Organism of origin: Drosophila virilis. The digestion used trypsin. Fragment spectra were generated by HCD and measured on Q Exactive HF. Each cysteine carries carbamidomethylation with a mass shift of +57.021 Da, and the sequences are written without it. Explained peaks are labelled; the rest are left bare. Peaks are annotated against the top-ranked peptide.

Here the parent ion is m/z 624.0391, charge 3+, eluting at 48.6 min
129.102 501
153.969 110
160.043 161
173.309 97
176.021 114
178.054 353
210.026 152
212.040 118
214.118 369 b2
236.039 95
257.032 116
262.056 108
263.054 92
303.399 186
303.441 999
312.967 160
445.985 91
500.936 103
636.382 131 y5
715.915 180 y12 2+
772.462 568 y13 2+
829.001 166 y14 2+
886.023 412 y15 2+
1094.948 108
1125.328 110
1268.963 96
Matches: {"VNILIRPDGQKKAYVR": "90%"}
Mods: none; Elemental formula: C84H144N26O22; Error: +0.3 ppm; Intensity explained: 32%; Backbone bonds with an ion: 5 of 15; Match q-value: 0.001; Protein: Large ribosomal subunit protein uL23 N-terminal domain-containing protein (Dvir\GJ12535, B4LBU6); Protein positions: 244-259; Protein's organism: Drosophila virilis